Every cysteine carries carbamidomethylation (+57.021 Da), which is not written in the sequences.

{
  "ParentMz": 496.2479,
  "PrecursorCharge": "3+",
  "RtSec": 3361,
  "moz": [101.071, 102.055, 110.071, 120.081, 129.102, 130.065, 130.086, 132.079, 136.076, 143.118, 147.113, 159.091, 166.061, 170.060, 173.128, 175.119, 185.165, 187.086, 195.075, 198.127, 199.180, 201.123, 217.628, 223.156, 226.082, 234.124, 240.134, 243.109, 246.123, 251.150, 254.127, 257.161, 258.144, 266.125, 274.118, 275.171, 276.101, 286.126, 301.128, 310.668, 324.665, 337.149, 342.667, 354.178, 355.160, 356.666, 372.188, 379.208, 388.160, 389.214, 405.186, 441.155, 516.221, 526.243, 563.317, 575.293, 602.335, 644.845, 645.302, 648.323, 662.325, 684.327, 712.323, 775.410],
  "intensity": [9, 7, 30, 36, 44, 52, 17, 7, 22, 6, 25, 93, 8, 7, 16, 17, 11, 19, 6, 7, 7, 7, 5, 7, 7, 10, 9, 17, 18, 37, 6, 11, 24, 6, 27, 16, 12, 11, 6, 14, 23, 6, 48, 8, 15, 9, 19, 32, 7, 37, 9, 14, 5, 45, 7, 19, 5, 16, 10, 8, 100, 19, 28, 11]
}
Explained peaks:
| m/z | ion |
|---|---|
| 662.325 | y(5) |
| 159.091 | immonium W |
| 526.243 | b(4) |
| 129.102 | y(1)-H2O |
| 389.214 | y(3) |
| 251.150 | b(2) |
| 379.208 | b(3) |
| 110.071 | immonium H |
| 712.323 | b(5) |
| 274.118 | int. SW |
| 147.113 | y(1) |
| 258.144 | y(2)-NH3 |
| 372.188 | y(3)-NH3 |
| 684.327 | a(5) |
| 575.293 | y(4) |
| 246.123 | int. SW-CO |
| 243.109 | int. NQ |
| 130.086 | y(1)-NH3 |
| 275.171 | y(2) |
| 173.128 | int. LS-CO |
| 276.101 | int. QM(+15.99) |
| 257.161 | y(2)-H2O |
| 775.410 | y(6) |
| 645.302 | y(5)-NH3 |
| 356.666 | b(5) 2+ |
| 101.071 | immonium Q |
| 648.323 | b(5)-CH4SO |
| 223.156 | a(2) |
| 201.123 | int. LS |
| 388.160 | int. SWN |
| 266.125 | int. HQ |
| 301.128 | int. WN |
| 516.221 | int. SWNQ |
Rank 1: LHQM(+15.99)WLSWNQK, probability 0.99
Mods: oxidation on M4; Monoisotopic mass: 1485.7187 Da; Error: +2.1 ppm; Intensity explained: 65%; Cleavages seen: 9 of 10; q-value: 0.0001; Source protein: Perilipin-3 (PLIN3, O60664); Measured neutral mass: 1485.722 Da

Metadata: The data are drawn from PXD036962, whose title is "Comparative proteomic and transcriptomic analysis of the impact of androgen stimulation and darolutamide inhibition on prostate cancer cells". The specimen is from Homo sapiens. Sample conditions: strain: VCaP; material: prostate cancer cell line. Protease used: trypsin. Spectra from Q Exactive Plus, fragmentation method HCD.